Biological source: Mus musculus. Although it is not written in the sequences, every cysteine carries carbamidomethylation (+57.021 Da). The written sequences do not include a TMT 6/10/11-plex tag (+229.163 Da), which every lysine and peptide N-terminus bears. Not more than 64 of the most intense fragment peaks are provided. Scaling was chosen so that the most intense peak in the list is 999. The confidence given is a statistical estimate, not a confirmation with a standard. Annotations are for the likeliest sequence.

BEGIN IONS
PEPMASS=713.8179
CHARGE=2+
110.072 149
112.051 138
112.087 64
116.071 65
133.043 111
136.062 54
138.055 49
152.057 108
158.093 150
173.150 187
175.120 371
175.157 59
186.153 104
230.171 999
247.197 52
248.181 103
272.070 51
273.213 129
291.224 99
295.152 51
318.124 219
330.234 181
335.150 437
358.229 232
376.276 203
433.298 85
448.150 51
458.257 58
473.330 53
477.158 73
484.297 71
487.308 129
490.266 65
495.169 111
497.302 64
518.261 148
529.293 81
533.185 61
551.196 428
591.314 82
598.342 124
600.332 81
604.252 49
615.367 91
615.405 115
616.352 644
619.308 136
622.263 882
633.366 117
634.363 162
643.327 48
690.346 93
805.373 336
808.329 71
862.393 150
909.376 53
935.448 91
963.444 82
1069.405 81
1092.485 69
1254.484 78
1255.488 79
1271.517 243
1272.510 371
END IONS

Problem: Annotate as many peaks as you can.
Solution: {"imm R-NH3": 112.09, "imm C(cam)": 133.04, "y1-NH3": 158.09, "y1": 175.12, "intact tag": 230.17, "y2-NH3": 318.12, "a1": 330.23, "y2": 335.15, "b1": 358.23, "internal CTAN[+0.9840]": 448.15, "a2": 490.27, "b2": 518.26, "a3": 591.31, "y5-H2O": 604.25, "b3": 619.31, "y5": 622.26, "b4": 690.35, "b5": 805.37, "y7": 808.33, "b6": 862.39, "y8": 909.38, "a7": 935.45, "b7": 963.44, "y9": 1069.41, "b8": 1092.49}

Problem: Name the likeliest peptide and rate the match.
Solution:
1. QCTAN[+0.9840]GTECR (prob. 0.99)

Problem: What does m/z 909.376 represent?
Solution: That peak, m/z 909.376, is y8: the last 8 residues (TANGTECR), charge 1+.

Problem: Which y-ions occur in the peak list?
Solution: y1, y2, y5, y7, y8 and y9.

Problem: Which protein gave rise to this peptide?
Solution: Voltage-dependent L-type calcium channel subunit alpha-1D (Cacna1d, Q99246), residues 325 to 334.